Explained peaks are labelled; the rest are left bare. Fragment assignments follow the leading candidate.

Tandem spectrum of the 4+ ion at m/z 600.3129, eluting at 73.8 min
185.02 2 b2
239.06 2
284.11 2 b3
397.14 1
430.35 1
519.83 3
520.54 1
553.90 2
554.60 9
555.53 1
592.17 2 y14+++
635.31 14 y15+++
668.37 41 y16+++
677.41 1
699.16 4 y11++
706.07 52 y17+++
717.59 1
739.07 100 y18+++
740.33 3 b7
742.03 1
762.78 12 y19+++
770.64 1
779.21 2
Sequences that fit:
* LAVLVEDFDRPFHPDEMVLR: very high
Theoretical neutral mass: 2397.2151 Da; Error: +3.1 ppm; Share of listed intensity explained: 89%; Bond coverage: 8 of 19; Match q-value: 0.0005; Precursor neutral mass: 2397.222 Da; Order not shown by the fragments: F8-D9, R10-R20

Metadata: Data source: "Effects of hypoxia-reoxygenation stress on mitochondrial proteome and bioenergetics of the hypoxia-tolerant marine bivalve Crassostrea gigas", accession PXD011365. The analysed material came from Magallana gigas. Experimental condition: material: gill mitochondria. Proteolytic enzyme: trypsin. The fragmentation method was CID. Fragment masses are of low resolution, good to about 0.5 m/z.